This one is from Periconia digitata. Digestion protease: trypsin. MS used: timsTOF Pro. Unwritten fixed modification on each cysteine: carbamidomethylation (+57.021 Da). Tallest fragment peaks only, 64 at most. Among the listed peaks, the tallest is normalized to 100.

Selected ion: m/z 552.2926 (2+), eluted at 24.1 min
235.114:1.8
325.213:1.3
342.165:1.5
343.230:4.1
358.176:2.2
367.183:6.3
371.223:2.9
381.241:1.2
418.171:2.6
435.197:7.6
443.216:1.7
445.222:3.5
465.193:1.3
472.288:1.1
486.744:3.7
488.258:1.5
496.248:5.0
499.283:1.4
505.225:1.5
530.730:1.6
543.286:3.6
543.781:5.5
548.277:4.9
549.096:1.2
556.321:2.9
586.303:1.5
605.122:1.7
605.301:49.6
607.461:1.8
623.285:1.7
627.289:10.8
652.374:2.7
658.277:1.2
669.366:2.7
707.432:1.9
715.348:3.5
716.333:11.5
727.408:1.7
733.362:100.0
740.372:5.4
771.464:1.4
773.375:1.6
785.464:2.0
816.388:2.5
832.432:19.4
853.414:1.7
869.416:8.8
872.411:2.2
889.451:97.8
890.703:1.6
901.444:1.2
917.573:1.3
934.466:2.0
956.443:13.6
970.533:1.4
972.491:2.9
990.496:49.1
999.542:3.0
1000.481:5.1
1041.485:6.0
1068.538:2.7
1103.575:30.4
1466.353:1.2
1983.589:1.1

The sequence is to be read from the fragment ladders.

The precursor ion at m/z 552.2926 carries charge 2+, so its neutral mass is 1102.571 Da.

Take water plus a proton (19.018) as the start and read the y series from the C-terminus:
y ion 435.197: +416.179 = a gap, not read here
y ion 548.277: +113.080 = L/I
y ion 605.301: +57.024 = G
y ion 733.362: +128.061 = Q
y ion 832.432: +99.070 = V
y ion 889.451: +57.019 = G
y ion 990.496: +101.045 = T
Between the last y ion and the whole peptide (MH+): 113.08 = L/I

b ladder (N-terminus first), start = proton (1.007):
b ion 371.223: +370.216 = a gap, not read here
b ion 499.283: +128.060 = Q

Sequence with mass gaps: LTGVQGL{416.179}. Leu and Ile weigh the same, so both are written L.

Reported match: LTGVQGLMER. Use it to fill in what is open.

MER accounts for the 416.179 gap (calc. 416.184).
Peptide mass: 1102.580 Da (calculated).

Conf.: 0.99
Ions assigned: y3 (435.20), y4 (548.28), y5 (605.30), y6 (733.36), y6^2 (367.18), y7 (832.43), y8 (889.45), y8^2 (445.22), y9 (990.50), b4 (371.22), b5 (499.28), y3-NH3 (418.17), y6-H2O (715.35), y6-NH3 (716.33), y6-H2O^2 (358.18), y8-NH3 (872.41), y9-H2O (972.49), y9-H2O^2 (486.74), a4 (343.23), p-H2O^2 (543.29), p-NH3^2 (543.78), p (1103.58)
Likely co-fragmented peptide: FSELMSAYR, charge 2, m/z 552.26; its peaks: y4 (496.25), y5 (627.29), y6 (740.37), y7 (869.42), y8 (956.44)